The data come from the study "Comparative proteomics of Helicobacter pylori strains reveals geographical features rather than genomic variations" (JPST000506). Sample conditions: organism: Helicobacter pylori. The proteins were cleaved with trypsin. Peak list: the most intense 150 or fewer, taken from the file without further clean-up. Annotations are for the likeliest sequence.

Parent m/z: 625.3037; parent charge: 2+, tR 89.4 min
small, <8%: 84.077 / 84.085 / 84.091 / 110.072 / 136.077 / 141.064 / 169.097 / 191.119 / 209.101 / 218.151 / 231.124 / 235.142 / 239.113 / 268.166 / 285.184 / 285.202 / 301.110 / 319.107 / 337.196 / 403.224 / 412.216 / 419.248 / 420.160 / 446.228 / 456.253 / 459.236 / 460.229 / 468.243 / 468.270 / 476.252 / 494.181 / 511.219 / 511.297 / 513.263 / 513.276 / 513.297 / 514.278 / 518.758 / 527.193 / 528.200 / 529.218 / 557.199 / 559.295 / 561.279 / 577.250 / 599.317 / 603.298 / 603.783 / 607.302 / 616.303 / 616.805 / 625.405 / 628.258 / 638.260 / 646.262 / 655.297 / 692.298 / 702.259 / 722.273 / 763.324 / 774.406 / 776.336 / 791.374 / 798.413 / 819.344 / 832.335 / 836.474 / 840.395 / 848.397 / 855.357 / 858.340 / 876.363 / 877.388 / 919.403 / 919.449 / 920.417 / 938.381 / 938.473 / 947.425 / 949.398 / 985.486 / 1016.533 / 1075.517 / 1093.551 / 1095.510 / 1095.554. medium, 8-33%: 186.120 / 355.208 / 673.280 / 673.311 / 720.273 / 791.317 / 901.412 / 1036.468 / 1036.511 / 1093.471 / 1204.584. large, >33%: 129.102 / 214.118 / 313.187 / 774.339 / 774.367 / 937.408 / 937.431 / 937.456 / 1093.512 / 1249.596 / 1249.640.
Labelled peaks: immonium H = 110.072, a1 = 129.102, immonium Y = 136.077, a2 = 186.120, int HA = 209.101, b2 = 214.118, y2 = 218.151, int TH = 239.113, b3 = 313.187, int TC(+57.02)G = 319.107, y3-18 = 337.196, y3 = 355.208, y4 = 456.253, b4 = 476.252, y5 = 513.276, y9^2+ = 518.758, b5-18 = 559.295, parent-18^2+ = 616.303, y6-18 = 655.297, y6 = 673.311, y7 = 774.367, b7-18 = 776.336, b8-18 = 877.388, y8-18 = 919.403, y8 = 937.431, y9 = 1036.468, y10-18 = 1075.517, y10 = 1093.512, parent = 1249.596
Putative peptide: (+57.02)-VGVYTC(+57.02)GTHAK
How sure: 0.85
Calculated mass: 1248.5921 Da
Error: +0.6 ppm
Bonds covered: 9 of 10
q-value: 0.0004
Neutral mass: 1248.593 Da